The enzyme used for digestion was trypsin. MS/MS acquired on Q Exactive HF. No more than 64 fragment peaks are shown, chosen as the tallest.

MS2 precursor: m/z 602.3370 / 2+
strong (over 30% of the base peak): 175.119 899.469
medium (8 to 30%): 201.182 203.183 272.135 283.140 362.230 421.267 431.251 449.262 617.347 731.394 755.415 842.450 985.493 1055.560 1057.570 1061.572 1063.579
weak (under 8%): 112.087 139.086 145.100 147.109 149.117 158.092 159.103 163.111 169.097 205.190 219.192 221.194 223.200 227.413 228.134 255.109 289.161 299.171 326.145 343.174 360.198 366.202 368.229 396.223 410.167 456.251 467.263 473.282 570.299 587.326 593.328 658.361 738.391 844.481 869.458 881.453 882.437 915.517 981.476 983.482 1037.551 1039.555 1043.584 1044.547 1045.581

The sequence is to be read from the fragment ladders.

The 2+ precursor at m/z 602.3370 corresponds to a neutral mass of 1202.659 Da.

y ladder, read from the C-terminal end, beginning with water plus a proton (19.018):
y1 175.119: +156.101 = R
y2 289.161: +114.042 = N
y3 360.198: +71.037 = A
y4 473.282: +113.084 = L/I
y5 587.326: +114.044 = N
y6 658.361: +71.035 = A
y7 755.415: +97.054 = P
y8 842.450: +87.035 = S
Beyond the last y ion, up to the whole peptide (MH+): 361.22 = G with the terminal +304.21

b-ion ladder, read starting at the N-terminus, from a single proton (1.007):
b1 362.230: +361.223 = G with the terminal +304.21
b2 449.262: +87.032 = S
b ion 731.394: +282.132 = a stretch that the mass alone does not identify
b ion 844.481: +113.087 = L/I
b ion 915.517: +71.036 = A
Whole peptide (MH+, less water) minus the last b ion: 270.14 = a gap that fits N + R (order open)

The peptide that matches is [+304.2054]-GSPANLANR, with a calculated mass of 1202.667 Da. The steps do not tell L from I, so the letters chosen there are not shown by the ladders.

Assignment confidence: high
Fragment assignments: 175.119 = y1; 755.415 = y7; 731.394 = b5; 362.230 = b1; 449.262 = b2; 283.140 = internal-PAN; 842.450 = y8; 272.135 = y2-NH3; 421.267 = a2; 431.251 = b2-H2O; 396.223 = internal-PANL; 360.198 = y3; 587.326 = y5; 738.391 = y7-NH3; 112.087 = imm R-NH3; 158.092 = y1-NH3; 289.161 = y2; 658.361 = y6; 570.299 = y5-NH3; 473.282 = y4; 593.328 = prec-H2O^2; 228.134 = internal-NL; 467.263 = internal-PANLA; 299.171 = internal-ANL; 169.097 = internal-PA; 915.517 = b7; 844.481 = b6; 343.174 = y3-NH3; 456.251 = y4-NH3